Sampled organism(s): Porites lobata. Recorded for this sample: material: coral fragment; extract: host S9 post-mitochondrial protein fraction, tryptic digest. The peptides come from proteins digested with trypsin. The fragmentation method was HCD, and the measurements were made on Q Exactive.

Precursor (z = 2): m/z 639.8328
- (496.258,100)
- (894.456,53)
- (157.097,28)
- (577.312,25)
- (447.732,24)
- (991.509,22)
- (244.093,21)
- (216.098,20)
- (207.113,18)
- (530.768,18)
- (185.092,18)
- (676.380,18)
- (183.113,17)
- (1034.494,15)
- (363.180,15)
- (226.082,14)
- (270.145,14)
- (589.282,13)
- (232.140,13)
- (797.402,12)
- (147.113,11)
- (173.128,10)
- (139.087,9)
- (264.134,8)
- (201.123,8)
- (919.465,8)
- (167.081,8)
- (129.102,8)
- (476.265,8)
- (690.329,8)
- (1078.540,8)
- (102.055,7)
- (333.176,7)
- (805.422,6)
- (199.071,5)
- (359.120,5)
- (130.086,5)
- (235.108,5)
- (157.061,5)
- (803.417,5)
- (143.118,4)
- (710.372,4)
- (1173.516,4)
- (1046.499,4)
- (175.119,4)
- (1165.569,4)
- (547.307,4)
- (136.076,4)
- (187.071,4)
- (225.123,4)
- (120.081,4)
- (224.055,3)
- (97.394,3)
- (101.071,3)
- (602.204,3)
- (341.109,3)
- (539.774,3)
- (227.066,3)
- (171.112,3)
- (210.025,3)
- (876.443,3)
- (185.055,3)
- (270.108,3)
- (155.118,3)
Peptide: LSSPPSYTIGEK (secure, 99%)
Elemental formula: C57H91N13O20
Theoretical neutral mass: 1277.6503 Da
Mass error: +0.6 ppm
Share of listed intensity explained: 58%
From protein: Transketolase (PLOB_00019226, A0ABN8RHD4)
Organism: Porites lobata
Neutral mass: 1277.651 Da
Annotated peaks:
- immonium E, 102.055
- y1-H2O, 129.102
- y1-NH3, 130.086
- immonium Y, 136.076
- internal IG-CO, 143.118
- y1, 147.113
- internal SP-CO, 157.097
- internal SP-H2O, 167.081
- internal IG, 171.112
- a2, 173.128
- b2-H2O, 183.113
- internal SP, 185.092
- internal GE, 187.071
- b2, 201.123
- b3-H2O, 270.145
- y3, 333.176
- y8(2+), 447.732
- y9(2+), 496.258
- y10-H2O(2+), 530.768
- y10(2+), 539.774
- y5, 547.307
- y6, 710.372
- y7, 797.402
- y8-H2O, 876.443
- y8, 894.456
- y9, 991.509
- y10, 1078.540
- y11, 1165.569
Looks chimeric with: NEDNEVTIMGR, 2+, precursor 639.29. Ions: y1 175.119, y2 232.140, b2 244.093, b3 359.120, y3 363.180, y4 476.265, y5 577.312, b5 602.204, y6 676.380, y7 805.422, y8 919.465, y9 1034.494